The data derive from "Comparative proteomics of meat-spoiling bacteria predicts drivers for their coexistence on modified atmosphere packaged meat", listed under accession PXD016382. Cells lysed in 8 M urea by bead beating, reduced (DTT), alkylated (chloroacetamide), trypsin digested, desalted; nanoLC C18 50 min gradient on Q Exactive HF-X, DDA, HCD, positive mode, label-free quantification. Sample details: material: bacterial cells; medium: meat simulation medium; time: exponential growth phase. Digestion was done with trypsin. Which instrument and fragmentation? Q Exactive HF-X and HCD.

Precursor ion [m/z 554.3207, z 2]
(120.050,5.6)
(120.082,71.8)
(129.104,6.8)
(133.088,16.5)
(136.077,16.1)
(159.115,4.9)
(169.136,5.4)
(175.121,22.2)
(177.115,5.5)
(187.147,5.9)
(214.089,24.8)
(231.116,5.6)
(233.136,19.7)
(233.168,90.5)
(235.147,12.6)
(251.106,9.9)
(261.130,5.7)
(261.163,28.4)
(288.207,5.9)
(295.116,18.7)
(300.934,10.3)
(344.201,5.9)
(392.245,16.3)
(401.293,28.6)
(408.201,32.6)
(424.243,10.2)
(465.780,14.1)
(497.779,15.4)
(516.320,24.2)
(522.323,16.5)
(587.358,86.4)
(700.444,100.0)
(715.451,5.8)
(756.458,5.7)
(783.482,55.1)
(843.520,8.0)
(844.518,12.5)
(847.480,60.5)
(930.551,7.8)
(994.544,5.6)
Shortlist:
- LFM[Oxidation]IADLLR	99%
Mods: oxidation on M3 | Formula: C51H86N12O13S | Theoretical neutral mass: 1106.6158 Da | Error: +10.0 ppm | Cleavages seen: 8 of 8 | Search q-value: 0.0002
Peak identities:
700.444 y_6
233.168 a_2
587.358 y_5
120.082 Imm-F
847.480 y_7
783.482 y_7-CH4SO
408.201 b_3
401.293 y_3
261.163 b_2
516.320 y_4
175.121 y_1
233.136 int M[Oxidation]I-CO
295.116 int FM[Oxidation]
522.323 precursor-CH4SO++
392.245 y_7-CH4SO++
497.779 y_8++
465.780 y_8-CH4SO++
424.243 y_7++
930.551 y_8-CH4SO
288.207 y_2
344.201 b_3-CH4SO
261.130 int M[Oxidation]I
994.544 y_8